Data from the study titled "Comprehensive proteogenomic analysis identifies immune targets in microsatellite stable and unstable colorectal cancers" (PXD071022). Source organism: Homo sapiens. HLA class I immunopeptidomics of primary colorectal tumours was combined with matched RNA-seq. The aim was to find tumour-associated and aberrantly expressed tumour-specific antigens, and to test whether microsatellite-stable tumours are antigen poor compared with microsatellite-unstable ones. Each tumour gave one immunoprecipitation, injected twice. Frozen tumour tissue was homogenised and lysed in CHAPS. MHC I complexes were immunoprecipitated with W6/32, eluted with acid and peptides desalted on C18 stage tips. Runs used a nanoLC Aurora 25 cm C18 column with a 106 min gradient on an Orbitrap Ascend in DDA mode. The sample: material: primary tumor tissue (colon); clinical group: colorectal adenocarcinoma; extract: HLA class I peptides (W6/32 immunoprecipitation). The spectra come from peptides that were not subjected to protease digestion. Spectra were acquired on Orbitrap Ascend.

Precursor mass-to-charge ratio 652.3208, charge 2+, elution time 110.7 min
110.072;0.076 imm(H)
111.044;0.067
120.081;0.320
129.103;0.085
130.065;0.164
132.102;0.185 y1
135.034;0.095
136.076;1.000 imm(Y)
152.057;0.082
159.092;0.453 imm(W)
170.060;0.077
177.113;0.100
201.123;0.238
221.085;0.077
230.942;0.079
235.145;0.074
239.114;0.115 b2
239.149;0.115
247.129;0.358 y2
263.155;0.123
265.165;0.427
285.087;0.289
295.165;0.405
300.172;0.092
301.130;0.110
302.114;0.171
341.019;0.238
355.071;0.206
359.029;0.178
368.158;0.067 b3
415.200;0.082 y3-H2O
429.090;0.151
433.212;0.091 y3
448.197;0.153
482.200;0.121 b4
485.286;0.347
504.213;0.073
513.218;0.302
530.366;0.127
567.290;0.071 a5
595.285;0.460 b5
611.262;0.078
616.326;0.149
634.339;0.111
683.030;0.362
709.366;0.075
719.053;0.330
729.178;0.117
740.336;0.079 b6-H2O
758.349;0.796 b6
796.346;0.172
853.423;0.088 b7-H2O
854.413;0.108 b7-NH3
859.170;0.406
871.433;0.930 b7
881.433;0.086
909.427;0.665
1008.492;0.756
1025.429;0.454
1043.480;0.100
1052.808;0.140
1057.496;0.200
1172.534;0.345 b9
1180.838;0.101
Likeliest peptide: THENIYLWDI
Reliability: very high
Molecular formula: C61H86N14O18; Matched intensity: 37%; Bonds covered: 8 of 9; Neutral mass: 1302.627 Da; Stretches of unproven order: T1-H2